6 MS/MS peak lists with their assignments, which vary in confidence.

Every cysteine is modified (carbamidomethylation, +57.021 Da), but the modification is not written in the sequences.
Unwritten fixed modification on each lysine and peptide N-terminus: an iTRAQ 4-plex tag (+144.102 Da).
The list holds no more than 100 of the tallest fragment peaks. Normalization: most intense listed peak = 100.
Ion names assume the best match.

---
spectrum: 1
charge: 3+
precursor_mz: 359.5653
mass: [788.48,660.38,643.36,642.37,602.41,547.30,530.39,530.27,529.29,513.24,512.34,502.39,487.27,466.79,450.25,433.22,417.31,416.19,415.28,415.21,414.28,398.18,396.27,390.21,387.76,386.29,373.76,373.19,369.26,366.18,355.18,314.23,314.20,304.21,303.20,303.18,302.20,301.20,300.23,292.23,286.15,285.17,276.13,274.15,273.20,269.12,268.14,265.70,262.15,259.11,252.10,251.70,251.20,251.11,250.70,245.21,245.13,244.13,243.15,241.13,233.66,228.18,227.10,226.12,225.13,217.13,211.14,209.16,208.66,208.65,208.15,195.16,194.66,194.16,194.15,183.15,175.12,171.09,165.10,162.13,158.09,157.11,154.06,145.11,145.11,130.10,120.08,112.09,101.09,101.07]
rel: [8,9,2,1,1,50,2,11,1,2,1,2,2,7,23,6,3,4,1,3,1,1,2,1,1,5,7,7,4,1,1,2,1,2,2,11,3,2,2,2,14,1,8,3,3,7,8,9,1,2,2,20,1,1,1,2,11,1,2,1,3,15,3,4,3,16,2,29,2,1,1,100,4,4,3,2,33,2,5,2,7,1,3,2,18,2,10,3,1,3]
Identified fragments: 175.12 y1 +R, 547.30 y5, 274.15 y5^2, 660.38 y6 +I, 417.31 b1 +K, 209.16 b1^2, 530.39 b2 +I, 265.70 b2^2, 157.11 y1-H2O, 158.09 y1-NH3, 530.27 y5-NH3, 643.36 y6-NH3, 502.39 a2, 373.19 internal AAMV, 112.09 immonium R-NH3, 145.11 tag ion
Call: KIAAMVR (prob. 0.60)
Neutral mass: 1075.674 Da

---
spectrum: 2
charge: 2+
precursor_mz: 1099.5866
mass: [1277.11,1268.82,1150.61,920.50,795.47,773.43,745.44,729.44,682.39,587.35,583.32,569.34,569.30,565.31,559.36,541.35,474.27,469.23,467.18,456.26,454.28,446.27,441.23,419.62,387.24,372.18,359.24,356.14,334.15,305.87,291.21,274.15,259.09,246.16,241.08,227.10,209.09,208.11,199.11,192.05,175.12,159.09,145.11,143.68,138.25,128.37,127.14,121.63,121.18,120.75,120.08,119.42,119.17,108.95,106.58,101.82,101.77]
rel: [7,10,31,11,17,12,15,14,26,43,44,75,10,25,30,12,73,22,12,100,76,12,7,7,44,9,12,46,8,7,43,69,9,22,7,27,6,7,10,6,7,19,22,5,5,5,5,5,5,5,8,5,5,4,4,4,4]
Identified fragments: 291.21 y1 +K, 454.28 y2 +Y, 583.32 y3 +E, 682.39 y4 +V, 795.47 y5 +L, 1150.61 y8 +PEE, 274.15 b1 +E, 387.24 b2 +I, 474.27 b3 +S, 587.35 b4 +L, 773.43 b5 +W, 920.50 b6 +F, 565.31 y3-H2O, 456.26 b3-H2O, 569.34 b4-H2O, 246.16 a1, 359.24 a2, 446.27 a3, 559.36 a4, 745.44 a5, 199.11 internal PE-CO, 209.09 internal PE-H2O, 227.10 internal PE, 241.08 internal EE-H2O, 259.09 internal EE, 334.15 internal WF, 356.14 internal PEE, 372.18 internal EEL, 469.23 internal PEEL, 120.08 immonium F, 159.09 immonium W, 145.11 tag ion
Call: EISLWFQPEELVEYK (prob. 0.99)
Modifications: only the fixed ones
Calculated mass: 2197.1551 Da
Neutral mass: 2197.159 Da
Stretches of unproven order: P8-E10

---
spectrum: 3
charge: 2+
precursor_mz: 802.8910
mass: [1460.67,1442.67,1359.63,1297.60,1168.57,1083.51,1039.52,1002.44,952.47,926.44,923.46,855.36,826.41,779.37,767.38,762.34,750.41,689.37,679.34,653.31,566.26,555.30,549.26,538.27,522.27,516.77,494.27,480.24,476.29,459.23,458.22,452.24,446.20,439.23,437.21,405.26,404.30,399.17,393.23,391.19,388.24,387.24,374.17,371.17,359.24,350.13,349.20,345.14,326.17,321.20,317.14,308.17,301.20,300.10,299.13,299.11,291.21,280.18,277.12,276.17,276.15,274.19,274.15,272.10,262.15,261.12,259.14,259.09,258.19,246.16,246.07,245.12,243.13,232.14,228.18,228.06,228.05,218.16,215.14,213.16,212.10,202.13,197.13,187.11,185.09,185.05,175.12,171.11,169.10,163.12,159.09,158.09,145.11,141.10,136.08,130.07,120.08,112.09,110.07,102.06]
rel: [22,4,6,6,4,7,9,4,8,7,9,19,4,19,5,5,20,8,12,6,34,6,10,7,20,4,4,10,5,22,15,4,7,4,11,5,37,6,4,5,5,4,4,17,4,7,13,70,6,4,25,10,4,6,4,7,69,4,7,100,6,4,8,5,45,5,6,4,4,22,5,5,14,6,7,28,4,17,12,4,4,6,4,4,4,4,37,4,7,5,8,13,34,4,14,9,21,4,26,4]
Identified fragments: 175.12 y1 +R, 276.17 y2 +T, 391.19 y3 +D, 750.41 y6 +FIV, 952.47 y8 +SD, 1083.51 y9 +M, 1359.63 y11 +FE, 246.16 b1 +T, 393.23 b2 +F, 522.27 b3 +E, 653.31 b4 +M, 855.36 b6 +SD, 1002.44 b7 +F, 158.09 y1-NH3, 259.14 y2-NH3, 374.17 y3-NH3, 218.16 a1, 494.27 a3, 350.13 internal SDF, 102.06 immonium E, 112.09 immonium R-NH3, 120.08 immonium F, 145.11 tag ion
Call: TFEMSDFIVDTR (prob. 0.99)
Modifications: only the fixed ones
Calculated mass: 1603.7674 Da
Neutral mass: 1603.767 Da
Stretches of unproven order: S5-D6, I8-V9

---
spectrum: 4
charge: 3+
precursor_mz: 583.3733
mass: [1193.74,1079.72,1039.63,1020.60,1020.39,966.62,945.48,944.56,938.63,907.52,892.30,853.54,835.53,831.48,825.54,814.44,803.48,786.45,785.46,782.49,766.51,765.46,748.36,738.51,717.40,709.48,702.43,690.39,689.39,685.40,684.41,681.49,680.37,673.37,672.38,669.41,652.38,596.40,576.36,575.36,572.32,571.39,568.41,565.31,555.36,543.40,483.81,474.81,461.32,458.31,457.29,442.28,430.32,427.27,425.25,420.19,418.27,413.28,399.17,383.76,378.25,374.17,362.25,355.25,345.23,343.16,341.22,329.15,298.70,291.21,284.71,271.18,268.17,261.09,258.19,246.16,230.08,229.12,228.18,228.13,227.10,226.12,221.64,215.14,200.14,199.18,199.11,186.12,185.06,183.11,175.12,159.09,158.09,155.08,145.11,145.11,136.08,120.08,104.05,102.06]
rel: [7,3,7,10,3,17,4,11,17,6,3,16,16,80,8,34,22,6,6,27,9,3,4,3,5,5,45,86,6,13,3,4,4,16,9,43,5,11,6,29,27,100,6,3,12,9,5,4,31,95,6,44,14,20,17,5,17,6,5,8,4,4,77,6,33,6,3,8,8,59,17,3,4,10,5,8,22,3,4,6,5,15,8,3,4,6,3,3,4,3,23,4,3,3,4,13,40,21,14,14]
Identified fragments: 175.12 y1 +R, 345.23 y3 +GI, 442.28 y4 +P, 221.64 y4^2, 555.36 y5 +L, 669.41 y6 +N, 782.49 y7 +L, 1039.63 y10 +GSL, 596.40 b4, 298.70 b4^2, 709.48 b5 +L, 355.25 b5^2, 766.51 b6 +G, 383.76 b6^2, 853.54 b7 +S, 427.27 b7^2, 966.62 b8 +L, 483.81 b8^2, 1079.72 b9 +L, 1193.74 b10 +N, 158.09 y1-NH3, 271.18 y2-NH3, 425.25 y4-NH3, 652.38 y6-NH3, 765.46 y7-NH3, 835.53 b7-H2O, 418.27 b7-H2O^2, 474.81 b8-H2O^2, 568.41 a4, 681.49 a5, 738.51 a6, 825.54 a7, 938.63 a8, 268.17 internal LPG, 341.22 internal LLN, 145.11 tag ion
Call: RVPVLGSLLNLPGIR (prob. 0.99)
Modifications: only the fixed ones
Calculated mass: 1747.0954 Da
Neutral mass: 1747.098 Da
Stretches of unproven order: R1-V4, G13-I14

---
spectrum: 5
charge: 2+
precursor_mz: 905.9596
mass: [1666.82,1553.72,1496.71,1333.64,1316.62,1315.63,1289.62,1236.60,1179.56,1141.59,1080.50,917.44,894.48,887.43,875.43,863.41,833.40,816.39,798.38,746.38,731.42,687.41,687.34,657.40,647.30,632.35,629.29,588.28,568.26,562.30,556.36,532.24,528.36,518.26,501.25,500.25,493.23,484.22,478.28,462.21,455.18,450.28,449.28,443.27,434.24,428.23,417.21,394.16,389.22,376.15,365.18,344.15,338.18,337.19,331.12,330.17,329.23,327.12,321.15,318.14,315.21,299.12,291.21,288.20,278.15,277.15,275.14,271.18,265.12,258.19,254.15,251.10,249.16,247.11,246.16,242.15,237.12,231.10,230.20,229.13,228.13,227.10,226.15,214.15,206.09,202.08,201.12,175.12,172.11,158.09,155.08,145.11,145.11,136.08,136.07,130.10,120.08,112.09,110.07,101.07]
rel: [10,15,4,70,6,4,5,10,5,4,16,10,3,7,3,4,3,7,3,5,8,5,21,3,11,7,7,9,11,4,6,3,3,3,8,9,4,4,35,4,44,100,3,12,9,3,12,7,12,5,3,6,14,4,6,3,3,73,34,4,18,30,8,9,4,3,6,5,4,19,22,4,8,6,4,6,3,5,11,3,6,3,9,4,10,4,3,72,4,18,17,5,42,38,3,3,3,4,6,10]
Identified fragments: 175.12 y1 +R, 338.18 y2 +Y, 501.25 y3 +Y, 588.28 y4 +S, 687.34 y5 +V, 816.39 y6 +E, 917.44 y7 +T, 1080.50 y8 +Y, 1179.56 y9 +V, 1236.60 y10 +G, 1333.64 y11 +P, 1496.71 y12 +Y, 1553.72 y13 +G, 258.19 b1 +I, 315.21 b2 +G, 478.28 b3 +Y, 632.35 b5 +PG, 731.42 b6 +V, 894.48 b7 +Y, 158.09 y1-NH3, 321.15 y2-NH3, 484.22 y3-NH3, 798.38 y6-H2O, 532.24 y8-NH3^2, 1315.63 y11-H2O, 1316.62 y11-NH3, 230.20 a1, 450.28 a3, 155.08 internal PG, 231.10 internal TE, 237.12 internal YT-CO, 247.11 internal YT-H2O, 251.10 internal SY, 254.15 internal PGV, 265.12 internal YT, 318.14 internal GYP, 330.17 internal TEV, 376.15 internal YTE-H2O, 394.16 internal YTE, 417.21 internal YPGV, 493.23 internal VYTE, 518.26 internal PGVYT, 647.30 internal PGVYTE, 112.09 immonium R-NH3, 136.08 immonium Y, 145.11 tag ion
Call: IGYPGVYTEVSYYR (prob. 0.99)
Modifications: only the fixed ones
Calculated mass: 1809.9059 Da
Neutral mass: 1809.905 Da
Stretches of unproven order: none

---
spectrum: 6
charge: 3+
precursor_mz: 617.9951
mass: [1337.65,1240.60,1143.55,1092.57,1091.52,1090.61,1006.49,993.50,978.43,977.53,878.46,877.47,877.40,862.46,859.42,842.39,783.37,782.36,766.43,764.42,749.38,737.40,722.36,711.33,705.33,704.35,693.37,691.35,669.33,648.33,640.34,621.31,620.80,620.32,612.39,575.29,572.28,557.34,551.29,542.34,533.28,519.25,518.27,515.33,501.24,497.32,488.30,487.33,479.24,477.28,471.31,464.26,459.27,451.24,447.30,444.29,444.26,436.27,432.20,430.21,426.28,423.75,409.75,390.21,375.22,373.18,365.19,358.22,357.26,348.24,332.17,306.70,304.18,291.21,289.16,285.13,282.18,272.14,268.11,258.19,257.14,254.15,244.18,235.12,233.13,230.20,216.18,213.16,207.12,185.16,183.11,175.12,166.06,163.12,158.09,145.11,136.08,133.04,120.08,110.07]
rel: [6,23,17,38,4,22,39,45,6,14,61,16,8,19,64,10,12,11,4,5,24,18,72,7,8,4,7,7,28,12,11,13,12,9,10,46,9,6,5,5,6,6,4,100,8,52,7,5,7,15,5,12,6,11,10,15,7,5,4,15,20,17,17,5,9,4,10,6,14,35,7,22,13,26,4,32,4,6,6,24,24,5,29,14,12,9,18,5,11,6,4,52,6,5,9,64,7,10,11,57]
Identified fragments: 175.12 y1 +R, 289.16 y2 +N, 390.21 y3 +T, 518.27 y4 +Q, 575.29 y5 +G, 722.36 y6 +F, 859.42 y7 +H, 430.21 y7^2, 1006.49 y8 +F, 1143.55 y9 +H, 572.28 y9^2, 1240.60 y10 +P, 620.80 y10^2, 1337.65 y11 +P, 669.33 y11^2, 244.18 b1 +V, 357.26 b2 +L, 444.29 b3 +S, 515.33 b4 +A, 612.39 b5 +P, 423.75 b7^2 +PH, 158.09 y1-NH3, 272.14 y2-NH3, 373.18 y3-NH3, 501.24 y4-NH3, 704.35 y6-H2O, 705.33 y6-NH3, 842.39 y7-NH3, 426.28 b3-H2O, 497.32 b4-H2O, 216.18 a1, 487.33 a4, 207.12 internal PH-CO, 235.12 internal PH, 257.14 internal HF-CO, 285.13 internal HF, 332.17 internal PPH, 432.20 internal FHF, 479.24 internal PPHF, 110.07 immonium H, 120.08 immonium F, 145.11 tag ion, 621.31 y10^2 M+1
Call: VLSAPPHFHFGQTNR (prob. 0.99)
Modifications: only the fixed ones
Calculated mass: 1850.9662 Da
Neutral mass: 1850.963 Da
Stretches of unproven order: none

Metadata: The sample material stems from Mus musculus. The sample: material: sperm; itraq mix: Cmtm4 knockout and wild type. The digest was prepared with trypsin. Recorded on Q Exactive.